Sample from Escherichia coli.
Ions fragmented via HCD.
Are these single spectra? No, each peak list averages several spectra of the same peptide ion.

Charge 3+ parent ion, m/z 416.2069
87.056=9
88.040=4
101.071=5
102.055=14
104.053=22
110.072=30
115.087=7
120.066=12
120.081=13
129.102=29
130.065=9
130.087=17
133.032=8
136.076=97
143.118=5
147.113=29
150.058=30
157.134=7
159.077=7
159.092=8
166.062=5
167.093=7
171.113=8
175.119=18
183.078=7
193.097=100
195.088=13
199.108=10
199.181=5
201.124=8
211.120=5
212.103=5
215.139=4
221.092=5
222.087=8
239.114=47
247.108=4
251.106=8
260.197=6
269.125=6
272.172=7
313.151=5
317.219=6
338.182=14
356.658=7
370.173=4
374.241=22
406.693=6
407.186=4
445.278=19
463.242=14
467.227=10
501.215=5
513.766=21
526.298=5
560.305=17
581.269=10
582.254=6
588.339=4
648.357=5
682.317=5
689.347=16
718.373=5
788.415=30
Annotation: 102.06 [E immonium]; 110.07 [H immonium]; 129.10 [y1-18]; 130.09 [y1-17]; 136.08 [Y immonium]; 143.12 [int(GL-28)]; 147.11 [y1]; 171.11 [int(GL)]; 193.10 [a2]; 211.12 [int(TH-28)]; 221.09 [b2]; 239.11 [int(TH)]; 260.20 [y2]; 317.22 [y3]; 338.18 [int(THV)]; 374.24 [y4]; 445.28 [y5]; 463.24 [y9^2]; 467.23 [int(THVE)]; 513.77 [y10^2]; 560.31 [y6]; 689.35 [y7]; 788.42 [y8]
Proposed sequence: GYTHVEN[+0.9840]AGGLK
Estimated probability: 99%
Mods: deamidation on N7
Chemical formula: C54H83N15O19
Monoisotopic mass: 1245.5990 Da
Matched intensity: 63%
Protein: Thiosulfate sulfurtransferase PspE (pspE, P23857)
Protein's organism: Escherichia coli
Order not fixed by the main ion series: G1-Y2